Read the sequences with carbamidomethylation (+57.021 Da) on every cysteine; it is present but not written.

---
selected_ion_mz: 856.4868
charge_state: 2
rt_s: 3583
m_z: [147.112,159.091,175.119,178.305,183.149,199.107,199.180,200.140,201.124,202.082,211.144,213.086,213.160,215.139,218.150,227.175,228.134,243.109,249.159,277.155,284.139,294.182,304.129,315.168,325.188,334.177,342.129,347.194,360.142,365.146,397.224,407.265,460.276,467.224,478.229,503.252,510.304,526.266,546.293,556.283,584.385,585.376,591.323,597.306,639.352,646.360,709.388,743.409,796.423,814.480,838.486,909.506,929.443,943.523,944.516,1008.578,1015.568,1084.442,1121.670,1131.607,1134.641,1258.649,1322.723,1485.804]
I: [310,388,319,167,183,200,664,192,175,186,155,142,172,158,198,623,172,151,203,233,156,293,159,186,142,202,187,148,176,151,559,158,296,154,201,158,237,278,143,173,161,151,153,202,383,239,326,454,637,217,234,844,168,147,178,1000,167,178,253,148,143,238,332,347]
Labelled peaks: 147.112 (y1); 199.180 (a2); 200.140 (internal NI-CO); 201.124 (internal LS); 202.082 (internal SN); 213.160 (internal IV); 215.139 (internal TL); 227.175 (b2); 228.134 (internal NI); 277.155 (y2-NH3); 294.182 (y2); 315.168 (internal SNI); 365.146 (internal YSN); 407.265 (y3); 478.229 (internal LYSN); 591.323 (b5); 709.388 (y7); 743.409 (y14²⁺); 796.423 (y8); 909.506 (y9); 1008.578 (y10); 1121.670 (y11); 1322.723 (y13); 1485.804 (y14)
Candidate sequences:
1. ILYSNIVLSGGSTLFK (99%)
Modified residues: none | Calculated mass: 1710.9556 Da | Precursor error: +2.0 ppm | Matched intensity: 50% | Neutral mass: 1710.959 Da

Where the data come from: Metaproteomic survey of the coral holobiont in nine reef-building coral species sampled as apparently healthy colonies or colonies with Stony Coral Tissue Loss Disease (SCTLD), to find molecular traits of disease progression shared across species. The runs here cover six species. Sample conditions: organism: Dichocoenia stokesii; material: coral nubbin (tissue with skeleton). Peptides were generated by digestion with trypsin. MS/MS acquired on Orbitrap Fusion Lumos.